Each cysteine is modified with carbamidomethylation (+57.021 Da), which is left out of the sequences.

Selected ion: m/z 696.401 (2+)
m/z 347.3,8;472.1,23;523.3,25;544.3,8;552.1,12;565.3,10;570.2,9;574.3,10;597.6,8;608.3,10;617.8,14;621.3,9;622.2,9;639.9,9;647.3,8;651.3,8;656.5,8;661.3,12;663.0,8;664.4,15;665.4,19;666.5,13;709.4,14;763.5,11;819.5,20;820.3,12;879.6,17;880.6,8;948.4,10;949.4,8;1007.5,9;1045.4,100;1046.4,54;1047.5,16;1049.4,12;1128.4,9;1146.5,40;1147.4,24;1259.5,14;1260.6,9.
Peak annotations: 544.3 y4, 819.5 y6 +QF, 948.4 y7 +E, 1045.4 y8 +P, 523.3 y8²⁺, 1146.5 y9 +T, 1259.5 y10 +L, 347.3 b3 +K(+4)LT, 1128.4 y9-H2O, 820.3 y6 M+1, 1046.4 y8 M+1, 1147.4 y9 M+1, 1260.6 y10 M+1
Best candidate: K(+4)LTPEQFYVTR(+6)
Reliability: confident
Modifications: a SILAC label on K1 and a heavy SILAC label on R11
Chemical formula: C58[13C]6H96[2H]4N16O18
Bonds covered: 6 of 10
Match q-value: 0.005
Protein match: Methionine-R-sulfoxide reductase B2, mitochondrial (MSRB2, Q9Y3D2)
Position in protein: 57-67
Species: Homo sapiens
Order not shown by the fragments: Q6-F7, Y8-R11

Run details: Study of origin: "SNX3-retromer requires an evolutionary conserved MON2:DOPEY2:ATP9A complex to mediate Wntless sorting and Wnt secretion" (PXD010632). The sample originates from Homo sapiens. Sample details: strain: RPE-1; material: cell lysate; extract: GFP nanotrap immunoprecipitation; silac channels: GFP (light), GFP-SNX3 (medium), GFP-SNX12 (heavy). The sample was digested using trypsin. The fragmentation method was CID, and the measurements were made on LTQ Orbitrap Velos. Expect fragment mass errors of up to 0.5 m/z.